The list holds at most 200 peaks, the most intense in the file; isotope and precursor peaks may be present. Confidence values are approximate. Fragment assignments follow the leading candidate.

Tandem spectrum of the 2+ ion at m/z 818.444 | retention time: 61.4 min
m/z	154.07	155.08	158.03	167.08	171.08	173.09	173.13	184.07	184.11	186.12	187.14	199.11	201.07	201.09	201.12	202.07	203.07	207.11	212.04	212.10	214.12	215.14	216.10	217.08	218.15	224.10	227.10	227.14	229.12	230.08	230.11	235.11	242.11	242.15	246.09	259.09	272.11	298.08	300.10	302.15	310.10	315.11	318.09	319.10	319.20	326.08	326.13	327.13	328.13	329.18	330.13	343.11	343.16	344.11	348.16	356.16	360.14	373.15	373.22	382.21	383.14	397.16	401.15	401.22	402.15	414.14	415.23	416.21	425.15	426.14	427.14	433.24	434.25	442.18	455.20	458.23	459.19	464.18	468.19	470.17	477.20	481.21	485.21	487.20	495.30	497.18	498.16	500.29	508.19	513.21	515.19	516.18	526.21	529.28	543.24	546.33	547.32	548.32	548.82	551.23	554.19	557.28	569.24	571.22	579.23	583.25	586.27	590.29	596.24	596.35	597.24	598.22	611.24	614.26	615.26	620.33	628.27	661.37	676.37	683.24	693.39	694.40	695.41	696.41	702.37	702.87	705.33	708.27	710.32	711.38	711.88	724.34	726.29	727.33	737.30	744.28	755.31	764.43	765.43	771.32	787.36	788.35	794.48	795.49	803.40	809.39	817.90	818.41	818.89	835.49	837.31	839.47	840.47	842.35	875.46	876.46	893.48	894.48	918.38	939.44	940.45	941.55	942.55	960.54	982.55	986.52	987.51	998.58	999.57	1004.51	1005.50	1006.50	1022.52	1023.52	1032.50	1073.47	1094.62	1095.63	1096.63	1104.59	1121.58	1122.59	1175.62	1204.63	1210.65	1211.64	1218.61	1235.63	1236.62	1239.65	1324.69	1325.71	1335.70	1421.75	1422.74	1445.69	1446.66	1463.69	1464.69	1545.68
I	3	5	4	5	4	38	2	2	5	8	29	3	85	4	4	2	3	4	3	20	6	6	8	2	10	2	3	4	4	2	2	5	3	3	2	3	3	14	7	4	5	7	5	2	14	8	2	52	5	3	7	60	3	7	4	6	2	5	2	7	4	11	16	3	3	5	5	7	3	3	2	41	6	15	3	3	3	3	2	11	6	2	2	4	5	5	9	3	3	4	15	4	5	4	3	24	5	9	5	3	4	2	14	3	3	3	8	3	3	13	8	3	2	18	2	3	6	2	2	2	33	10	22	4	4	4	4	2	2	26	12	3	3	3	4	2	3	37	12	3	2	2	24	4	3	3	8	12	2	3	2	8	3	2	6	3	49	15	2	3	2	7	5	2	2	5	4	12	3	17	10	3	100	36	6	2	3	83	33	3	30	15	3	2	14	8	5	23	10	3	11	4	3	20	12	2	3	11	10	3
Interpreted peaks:
382.21	y3
495.30	y4
596.35	y5
695.41	y6
794.48	y7
941.55	y8
998.58	y9
1095.63	y10
548.32	y10 2+
1210.65	y11
1324.69	y12
1421.75	y13
711.38	y13 2+
215.14	b2
702.37	y13-H2O 2+
1022.52	b10-H2O
187.14	a2
302.15	int(PGF)
327.13	int(PND)
416.21	int(TLSN)
500.29	int(PGFVV)
628.27	int(PNDPGF)
328.13	int(PND) isotope
548.82	y10 2+ isotope
696.41	y6 isotope
702.87	y13-H2O 2+ isotope
711.88	y13 2+ isotope
795.49	y7 isotope
942.55	y8 isotope
1023.52	b10-H2O isotope
1096.63	y10 isotope
1211.64	y11 isotope
1422.74	y13 isotope
Putative IDs:
1. TIPNDPGFVVTLSNR[+6.0201] (prob. 0.99)
Intensity explained: 33%; Bonds covered: 11 of 14; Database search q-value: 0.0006; Protein match: Ubiquitin carboxyl-terminal hydrolase 7 (USP7, Q93009)

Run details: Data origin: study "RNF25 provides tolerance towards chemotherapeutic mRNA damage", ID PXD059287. The sample derives from Homo sapiens. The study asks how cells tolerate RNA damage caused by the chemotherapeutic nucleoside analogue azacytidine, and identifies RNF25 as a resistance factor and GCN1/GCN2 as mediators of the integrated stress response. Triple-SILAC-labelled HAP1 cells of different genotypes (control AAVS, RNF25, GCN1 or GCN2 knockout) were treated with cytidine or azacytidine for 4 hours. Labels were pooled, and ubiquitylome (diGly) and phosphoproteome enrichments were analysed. Sample conditions: strain: HAP1; material: cells; dose: 5 µM; time: 4 hours; extract: diGly (ubiquitin remnant) peptide enrichment. Proteolytic enzyme: trypsin. The measurements used Q Exactive Plus as the mass spectrometer and HCD for fragmentation.